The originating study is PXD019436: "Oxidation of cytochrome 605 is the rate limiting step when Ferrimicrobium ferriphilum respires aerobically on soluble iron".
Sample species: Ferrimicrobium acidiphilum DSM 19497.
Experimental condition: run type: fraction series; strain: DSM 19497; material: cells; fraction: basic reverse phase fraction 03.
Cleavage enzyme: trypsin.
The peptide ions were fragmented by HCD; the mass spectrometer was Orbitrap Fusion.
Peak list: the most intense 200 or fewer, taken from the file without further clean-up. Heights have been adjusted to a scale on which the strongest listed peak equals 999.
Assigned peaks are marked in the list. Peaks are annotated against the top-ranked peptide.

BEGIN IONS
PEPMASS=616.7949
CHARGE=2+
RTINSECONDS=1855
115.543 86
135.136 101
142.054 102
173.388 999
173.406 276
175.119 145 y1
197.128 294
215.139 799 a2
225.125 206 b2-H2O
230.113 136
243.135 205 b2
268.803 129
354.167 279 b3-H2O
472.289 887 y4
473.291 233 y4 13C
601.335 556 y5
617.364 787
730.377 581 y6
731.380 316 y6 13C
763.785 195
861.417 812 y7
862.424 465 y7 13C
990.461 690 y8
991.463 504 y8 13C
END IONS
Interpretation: ELEMEEPSLR - 0.99
PTMs: none
Explained intensity: 68%
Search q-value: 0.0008
Protein: 50S ribosomal protein L25 (rplY, A0A0D8FUX0)
Position in protein: 112-121
Protein's organism: Ferrimicrobium acidiphilum
Precursor neutral mass: 1231.575 Da
Termini: one end was not made by the enzyme
Order not shown by the fragments: E1-L2, P7-L9